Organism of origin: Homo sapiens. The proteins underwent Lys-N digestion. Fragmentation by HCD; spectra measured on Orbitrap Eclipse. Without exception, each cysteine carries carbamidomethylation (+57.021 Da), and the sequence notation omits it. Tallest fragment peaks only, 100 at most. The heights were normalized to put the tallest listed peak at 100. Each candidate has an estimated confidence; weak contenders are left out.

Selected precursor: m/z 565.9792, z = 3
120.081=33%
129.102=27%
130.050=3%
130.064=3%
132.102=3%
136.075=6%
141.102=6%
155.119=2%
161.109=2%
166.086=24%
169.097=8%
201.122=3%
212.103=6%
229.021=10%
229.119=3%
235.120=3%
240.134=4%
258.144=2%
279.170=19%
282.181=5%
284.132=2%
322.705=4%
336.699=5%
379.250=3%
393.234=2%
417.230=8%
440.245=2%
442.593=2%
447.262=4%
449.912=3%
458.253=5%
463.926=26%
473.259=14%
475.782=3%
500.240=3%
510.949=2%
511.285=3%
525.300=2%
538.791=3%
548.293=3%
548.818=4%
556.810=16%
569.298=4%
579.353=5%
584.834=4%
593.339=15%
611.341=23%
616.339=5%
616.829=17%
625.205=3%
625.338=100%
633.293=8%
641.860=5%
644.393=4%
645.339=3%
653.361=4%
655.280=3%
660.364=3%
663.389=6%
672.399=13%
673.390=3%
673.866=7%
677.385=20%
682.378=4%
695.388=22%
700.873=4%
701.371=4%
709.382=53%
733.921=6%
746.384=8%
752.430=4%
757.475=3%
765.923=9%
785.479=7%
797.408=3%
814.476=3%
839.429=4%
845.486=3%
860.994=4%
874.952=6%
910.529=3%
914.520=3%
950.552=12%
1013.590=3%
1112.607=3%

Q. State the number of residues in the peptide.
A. The peptide is 14 residues long.

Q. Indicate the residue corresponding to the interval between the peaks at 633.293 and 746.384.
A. It works out to 113.091, which fits leucine or isoleucine (L/I) (residue mass 113.084).

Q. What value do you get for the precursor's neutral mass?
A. The m/z less the proton mass (1.00728), all multiplied by 3, is 1694.916 Da.

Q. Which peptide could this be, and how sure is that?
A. KEM[+15.9949]VELPLRHPALF
Confidence in the match: high

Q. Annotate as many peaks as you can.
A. [(625.338, "b10++"), (709.382, "b12++"), (120.081, "imm F"), (166.086, "y1"), (279.170, "y2"), (616.829, "b10-NH3++"), (556.810, "b9++"), (950.552, "y8"), (765.923, "b13++"), (169.097, "internal PA"), (633.293, "b5"), (746.384, "b6"), (673.866, "b11++"), (141.102, "internal PA-CO"), (282.181, "internal PAL"), (616.339, "b10-H2O++"), (447.262, "y4"), (701.371, "b12-NH3++ isotope"), (682.378, "b6-CH4SO"), (700.873, "b12-NH3++"), (240.134, "b2-H2O"), (548.293, "b9-NH3++"), (201.122, "internal VE-CO"), (475.782, "y8++"), (229.119, "internal VE"), (235.120, "internal HP"), (1112.607, "b9"), (258.144, "b2")]

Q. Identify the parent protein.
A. Transitional endoplasmic reticulum ATPase (VCP, P55072), residues 217 to 230.

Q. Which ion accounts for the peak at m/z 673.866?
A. Ion b11++ is the peak at m/z 673.866: the first 11 residues (KEMVELPLRHP), charge 2+.

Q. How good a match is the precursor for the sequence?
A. The error is -1.2 ppm relative to the theoretical m/z of 565.9799.